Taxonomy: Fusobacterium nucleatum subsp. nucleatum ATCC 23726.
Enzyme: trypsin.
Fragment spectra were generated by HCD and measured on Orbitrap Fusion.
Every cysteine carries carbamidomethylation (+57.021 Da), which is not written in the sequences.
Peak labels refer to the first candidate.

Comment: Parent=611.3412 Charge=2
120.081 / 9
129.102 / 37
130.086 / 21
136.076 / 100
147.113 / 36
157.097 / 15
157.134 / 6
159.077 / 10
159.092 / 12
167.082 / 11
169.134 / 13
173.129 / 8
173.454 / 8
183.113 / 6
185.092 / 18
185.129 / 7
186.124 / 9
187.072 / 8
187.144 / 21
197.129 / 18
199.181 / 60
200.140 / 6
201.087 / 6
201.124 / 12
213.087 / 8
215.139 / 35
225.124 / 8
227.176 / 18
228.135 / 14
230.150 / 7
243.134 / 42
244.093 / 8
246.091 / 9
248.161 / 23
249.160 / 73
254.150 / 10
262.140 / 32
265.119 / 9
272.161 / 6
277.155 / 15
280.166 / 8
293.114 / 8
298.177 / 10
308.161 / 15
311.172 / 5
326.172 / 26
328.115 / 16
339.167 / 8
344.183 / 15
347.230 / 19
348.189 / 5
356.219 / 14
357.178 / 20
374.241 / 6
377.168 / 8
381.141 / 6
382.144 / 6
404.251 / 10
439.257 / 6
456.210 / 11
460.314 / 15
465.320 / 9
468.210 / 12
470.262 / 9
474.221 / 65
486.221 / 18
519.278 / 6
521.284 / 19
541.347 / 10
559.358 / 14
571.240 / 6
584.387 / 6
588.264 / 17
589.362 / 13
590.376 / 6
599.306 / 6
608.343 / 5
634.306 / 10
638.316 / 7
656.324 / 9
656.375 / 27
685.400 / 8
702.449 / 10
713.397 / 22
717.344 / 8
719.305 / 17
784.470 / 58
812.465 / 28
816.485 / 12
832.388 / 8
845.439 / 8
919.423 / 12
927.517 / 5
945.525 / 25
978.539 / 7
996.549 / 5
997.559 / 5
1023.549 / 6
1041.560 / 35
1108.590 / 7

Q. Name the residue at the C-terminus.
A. K = lysine.

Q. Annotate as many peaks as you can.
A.
- 147.113: y1 +K
- 248.161: y2 +T
- 347.230: y3 +V
- 460.314: y4 +I
- 589.362: y5 +E
- 816.485: y7 +NL
- 945.525: y8 +E
- 1108.590: y9 +Y
- 277.155: b2 +LY
- 129.102: y1-H2O
- 130.086: y1-NH3
- 230.150: y2-H2O
- 927.517: y8-H2O
- 249.160: a2
- 339.167: int. ENL-H2O
- 356.219: int. LEI
- 357.178: int. ENL
- 470.262: int. NLEI
- 486.221: int. ENLE
- 136.076: Imm-Y

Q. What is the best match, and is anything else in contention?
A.
1. LYENLEIVTK | confident, 99%

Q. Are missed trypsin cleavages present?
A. No missed cleavages.

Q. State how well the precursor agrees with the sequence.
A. A theoretical m/z of 611.3399 puts the error at +2.1 ppm.